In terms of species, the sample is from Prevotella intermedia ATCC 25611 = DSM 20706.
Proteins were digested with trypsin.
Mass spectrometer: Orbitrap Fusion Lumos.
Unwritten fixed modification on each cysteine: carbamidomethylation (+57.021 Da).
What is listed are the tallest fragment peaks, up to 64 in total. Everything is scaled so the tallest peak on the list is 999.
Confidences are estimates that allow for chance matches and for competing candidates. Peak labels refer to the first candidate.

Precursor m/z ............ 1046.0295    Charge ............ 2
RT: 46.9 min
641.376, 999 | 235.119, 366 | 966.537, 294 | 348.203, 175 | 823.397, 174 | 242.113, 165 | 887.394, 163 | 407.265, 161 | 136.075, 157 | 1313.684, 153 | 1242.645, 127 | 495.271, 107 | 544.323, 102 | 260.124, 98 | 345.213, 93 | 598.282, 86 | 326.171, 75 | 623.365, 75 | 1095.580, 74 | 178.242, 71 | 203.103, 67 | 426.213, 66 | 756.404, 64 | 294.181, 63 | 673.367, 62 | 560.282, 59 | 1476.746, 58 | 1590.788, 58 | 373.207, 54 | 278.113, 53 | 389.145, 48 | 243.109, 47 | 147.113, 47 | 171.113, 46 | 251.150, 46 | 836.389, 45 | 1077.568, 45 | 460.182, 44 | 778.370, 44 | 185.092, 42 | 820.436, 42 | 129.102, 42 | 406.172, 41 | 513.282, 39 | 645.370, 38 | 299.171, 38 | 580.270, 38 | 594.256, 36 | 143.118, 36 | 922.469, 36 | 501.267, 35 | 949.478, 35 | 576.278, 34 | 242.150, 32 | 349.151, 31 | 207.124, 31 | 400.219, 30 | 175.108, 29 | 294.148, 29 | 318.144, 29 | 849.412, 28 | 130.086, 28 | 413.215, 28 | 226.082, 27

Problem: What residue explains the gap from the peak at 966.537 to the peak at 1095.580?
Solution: Observed difference: 129.043. Matching residue: glutamate (E). Residue mass: 129.043.

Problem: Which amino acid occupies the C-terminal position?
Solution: Residue: lysine (K).

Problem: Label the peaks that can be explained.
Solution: {"641.376": "y5", "235.119": "int(PH)", "966.537": "y8", "348.203": "int(PHL)", "242.113": "b3-H2O", "407.265": "y3", "136.075": "Y immonium", "1313.684": "y11", "1242.645": "y10", "495.271": "int(PHLF)", "544.323": "y4", "260.124": "b3", "345.213": "a4", "598.282": "b6-NH3", "326.171": "int(PID)", "1095.580": "y9", "203.103": "b2", "756.404": "y6", "294.181": "y2", "673.367": "int(PIDPHL)", "560.282": "int(PIDPH)", "1476.746": "y12", "1590.788": "y13", "373.207": "b4", "278.113": "int(NY)", "243.109": "int(QN)", "147.113": "y1", "171.113": "int(GL)", "251.150": "int(HL)", "1077.568": "y9-H2O", "778.370": "b7", "185.092": "b2-H2O", "129.102": "y1-H2O", "406.172": "int(QNY)", "299.171": "int(GLQ)", "143.118": "int(GL-CO)", "501.267": "b5", "242.150": "int(LQ)", "349.151": "int(NYA)", "207.124": "int(PH-CO)", "400.219": "int(TGLQ)", "175.108": "a2", "849.412": "b8", "130.086": "y1-NH3", "413.215": "int(GLQN)"}

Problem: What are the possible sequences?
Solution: TTGLQNYAFEPIDPHLFK
Posterior probability: 99%

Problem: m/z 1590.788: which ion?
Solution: That's y13 at m/z 1590.788, in other words the last 13 residues (NYAFEPIDPHLFK), charge 1+.